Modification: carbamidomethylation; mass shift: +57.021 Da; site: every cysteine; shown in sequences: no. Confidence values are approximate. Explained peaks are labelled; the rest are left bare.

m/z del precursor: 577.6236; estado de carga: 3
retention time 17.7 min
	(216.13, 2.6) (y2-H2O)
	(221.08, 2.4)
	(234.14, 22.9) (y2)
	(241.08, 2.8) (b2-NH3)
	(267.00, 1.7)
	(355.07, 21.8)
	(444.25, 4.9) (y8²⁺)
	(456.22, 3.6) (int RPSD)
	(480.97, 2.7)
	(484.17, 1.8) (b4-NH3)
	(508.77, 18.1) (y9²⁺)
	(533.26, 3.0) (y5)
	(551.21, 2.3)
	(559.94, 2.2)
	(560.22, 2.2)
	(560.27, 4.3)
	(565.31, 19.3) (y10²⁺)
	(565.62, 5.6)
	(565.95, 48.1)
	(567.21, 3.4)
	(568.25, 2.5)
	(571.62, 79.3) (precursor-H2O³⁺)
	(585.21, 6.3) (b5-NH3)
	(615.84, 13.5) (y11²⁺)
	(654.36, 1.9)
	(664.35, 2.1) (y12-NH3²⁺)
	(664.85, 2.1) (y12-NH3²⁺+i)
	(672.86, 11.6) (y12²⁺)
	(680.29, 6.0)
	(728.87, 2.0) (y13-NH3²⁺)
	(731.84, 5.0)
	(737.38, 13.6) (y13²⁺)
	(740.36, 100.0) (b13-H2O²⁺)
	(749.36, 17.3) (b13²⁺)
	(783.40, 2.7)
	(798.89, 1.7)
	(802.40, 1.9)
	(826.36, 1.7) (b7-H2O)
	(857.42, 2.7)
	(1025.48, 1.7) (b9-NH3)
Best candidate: QEENTIEVVRPSDSK
Confidence: 0.99
PTMs: none
Molecular formula: C71H119N21O29
Precursor mass error: +0.4 ppm
From protein: Large ribosomal subunit protein uL6 (rplF, Q99S36)
Protein positions: 45-59

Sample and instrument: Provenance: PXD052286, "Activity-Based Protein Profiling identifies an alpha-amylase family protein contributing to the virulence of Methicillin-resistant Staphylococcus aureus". Organism(s): Staphylococcus aureus. Recorded for this sample: strain: USA300 JE2; material: cells; medium: tryptic soy agar with 100 mM MgCl2; time: 24 h growth; extract: streptavidin enrichment of probe-labelled proteins. Protein digestion was performed with trypsin. Fragmentation: CID; instrument: LTQ Orbitrap.